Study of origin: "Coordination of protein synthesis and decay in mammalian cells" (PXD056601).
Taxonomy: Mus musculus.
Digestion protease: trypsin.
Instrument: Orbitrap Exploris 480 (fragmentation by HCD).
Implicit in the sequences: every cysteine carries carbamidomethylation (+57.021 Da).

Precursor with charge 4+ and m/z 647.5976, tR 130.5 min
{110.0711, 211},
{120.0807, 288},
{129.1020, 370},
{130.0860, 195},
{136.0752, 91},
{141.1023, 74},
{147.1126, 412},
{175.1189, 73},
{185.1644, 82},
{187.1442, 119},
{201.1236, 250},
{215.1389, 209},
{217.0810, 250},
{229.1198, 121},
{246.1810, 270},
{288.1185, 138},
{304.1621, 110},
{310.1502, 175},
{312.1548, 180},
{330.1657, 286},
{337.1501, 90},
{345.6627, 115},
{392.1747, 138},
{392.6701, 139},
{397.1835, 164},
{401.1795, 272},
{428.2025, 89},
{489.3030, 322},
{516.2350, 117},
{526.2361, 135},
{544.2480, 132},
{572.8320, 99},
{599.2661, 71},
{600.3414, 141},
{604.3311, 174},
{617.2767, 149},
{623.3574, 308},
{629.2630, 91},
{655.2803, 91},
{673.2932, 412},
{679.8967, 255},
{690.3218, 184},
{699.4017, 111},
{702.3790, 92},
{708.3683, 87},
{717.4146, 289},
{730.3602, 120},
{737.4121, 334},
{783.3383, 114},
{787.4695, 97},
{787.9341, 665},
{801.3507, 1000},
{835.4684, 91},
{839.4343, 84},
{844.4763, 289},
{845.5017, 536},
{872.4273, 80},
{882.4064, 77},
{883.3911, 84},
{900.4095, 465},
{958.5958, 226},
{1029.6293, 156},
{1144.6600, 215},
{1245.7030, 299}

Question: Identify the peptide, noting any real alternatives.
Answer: TAHSFEQVLTDITDAIKLDSGVVK
Estimated confidence: secure, 99%

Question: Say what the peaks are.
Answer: immonium H (110.0711), immonium F (120.0807), y1-H2O (129.1020), y1-NH3 (130.0860), y1 (147.1126), int LT-CO (187.1442), int DI-CO (201.1236), int LT (215.1389), int TD (217.0810), int DI (229.1198), y2 (246.1810), int TDA (288.1185), b3 (310.1502), int LTD-H2O (312.1548), int LTD (330.1657), b6^2 (337.1501), b7-H2O^2 (392.1747), b7-NH3^2 (392.6701), b4 (397.1835), b7^2 (401.1795), y5 (489.3030), b5-H2O (526.2361), b5 (544.2480), y11^2 (572.8320), y6 (604.3311), y12^2 (623.3574), b6-H2O (655.2803), b6 (673.2932), y13^2 (679.8967), y7-H2O (699.4017), y7 (717.4146), y14^2 (737.4121), b7-H2O (783.3383), y15^2 (787.9341), b7 (801.3507), y16-H2O^2 (835.4684), y16^2 (844.4763), y8 (845.5017), b8-H2O (882.4064), b8-NH3 (883.3911), y9 (958.5958), y10 (1029.6293), y11 (1144.6600), y12 (1245.7030)